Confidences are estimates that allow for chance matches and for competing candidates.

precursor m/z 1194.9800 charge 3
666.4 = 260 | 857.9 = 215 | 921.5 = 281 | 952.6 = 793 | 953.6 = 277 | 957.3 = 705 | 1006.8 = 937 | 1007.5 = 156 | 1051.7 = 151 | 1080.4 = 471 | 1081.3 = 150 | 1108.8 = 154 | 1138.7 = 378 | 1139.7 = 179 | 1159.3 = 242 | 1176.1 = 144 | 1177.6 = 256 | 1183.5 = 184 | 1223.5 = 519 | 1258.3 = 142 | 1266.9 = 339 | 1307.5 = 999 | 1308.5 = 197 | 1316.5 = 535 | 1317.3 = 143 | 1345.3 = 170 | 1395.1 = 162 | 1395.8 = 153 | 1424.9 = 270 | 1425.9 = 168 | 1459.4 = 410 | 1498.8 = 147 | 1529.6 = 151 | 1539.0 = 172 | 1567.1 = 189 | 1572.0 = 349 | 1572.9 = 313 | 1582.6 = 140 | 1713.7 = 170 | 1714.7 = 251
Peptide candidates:
  (tmtpro)-DK(tmtpro)NFQWANTGAAVFGTQSVGTQSAGK(tmtpro) (secure, 99%)
Mass error: +3.7 ppm
Species: Homo sapiens
Observed mass: 3581.918 Da
Residues the ladder does not order: K2-A7, N8-T9, G10-A11, G20-T21, S23-G25
Identified fragments:
666.4 y4
952.6 y7
1051.7 y8
1138.7 y9
1424.9 y12
1572.0 y13
1582.6 y25^2
1498.8 b7
857.9 b9^2
921.5 b11^2
957.3 b12^2
1006.8 b13^2
1080.4 b14^2
1108.8 b15^2
1159.3 b16^2
1223.5 b17^2
1316.5 b19^2
1395.1 b21^2
1459.4 b22^2
1567.1 b25^2
1307.5 b19-H2O^2
1529.6 b24-H2O^2
1266.9 y10 or b18^2
953.6 y7 isotope
1139.7 y9 isotope
1425.9 y12 isotope
1572.9 y13 isotope

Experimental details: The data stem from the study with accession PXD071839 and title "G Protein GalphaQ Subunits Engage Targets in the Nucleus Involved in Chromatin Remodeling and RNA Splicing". Species of origin: Homo sapiens. Biotin labeling (500 µM, 1 h), streptavidin pulldown, on-bead trypsin digestion, TMT10plex labeling, high-pH reversed-phase fractionation into 8 fractions; nano-LC C18 on Orbitrap Fusion with multinotch SPS-MS3; Proteome Discoverer 2.4. Experimental condition: strain: HEK293A; material: cells; extract: streptavidin pulldown of biotinylated proteins; multiplexed conditions: Galphaq(Q209L)-TurboID, Galphaq(wild type)-TurboID, TurboID-CaaX control. Digestion was done with trypsin. Data were collected with CID fragmentation on Orbitrap Fusion. Fragment masses are of low resolution, good to about 0.5 m/z.